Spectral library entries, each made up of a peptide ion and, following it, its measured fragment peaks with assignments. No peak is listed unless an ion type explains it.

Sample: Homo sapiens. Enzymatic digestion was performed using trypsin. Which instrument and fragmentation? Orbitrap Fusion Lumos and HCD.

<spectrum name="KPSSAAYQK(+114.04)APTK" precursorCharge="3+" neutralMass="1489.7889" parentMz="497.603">
<mz_values>129.102 130.086 136.075 147.112 226.152 248.160 314.183 343.159 345.214 385.212 414.200 416.251 471.259 542.294 658.388 705.357 769.420 786.447 833.417</mz_values>
<intensity_values>30 12 88 22 8 21 10 9 50 13 16 59 22 100 77 34 23 29 18</intensity_values>
<ion>"y1-H2O" "y1-NH3" "immonium Y" "y1" "b2" "y2" "internal K(+114.04)A" "internal PSSA" "y3" "y6-NH3 2+" "internal PSSAA" "y4" "b5" "b6" "y5" "b7" "y6-NH3" "y6" "b8"</ion>
</spectrum>
Confidence: 99%

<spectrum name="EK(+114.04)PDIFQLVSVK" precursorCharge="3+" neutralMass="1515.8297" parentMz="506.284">
<mz_values>129.102 147.112 201.123 213.087 229.118 246.181 276.132 333.213 354.178 372.188 432.282 545.365 566.257 656.400 673.427 679.339 697.348 820.491</mz_values>
<intensity_values>22 51 17 28 21 20 19 63 55 46 63 92 32 69 80 79 100 23</intensity_values>
<ion>"y1-H2O" "y1" "internal DI-CO" "internal PD" "internal DI" "y2" "internal FQ" "y3" "b2-H2O" "b2" "y4" "y5" "b4-H2O" "y6-NH3" "y6" "b5-H2O" "b5" "y7"</ion>
</spectrum>
Confidence: 99%

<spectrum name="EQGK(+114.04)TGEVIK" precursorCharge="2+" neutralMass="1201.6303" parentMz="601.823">
<mz_values>147.111 260.197 545.325 592.818 646.380 945.532</mz_values>
<intensity_values>27 75 46 78 100 67</intensity_values>
<ion>"y1" "y2" "y5" "p-H2O 2+" "y6" "y8"</ion>
</spectrum>
Confidence: 99%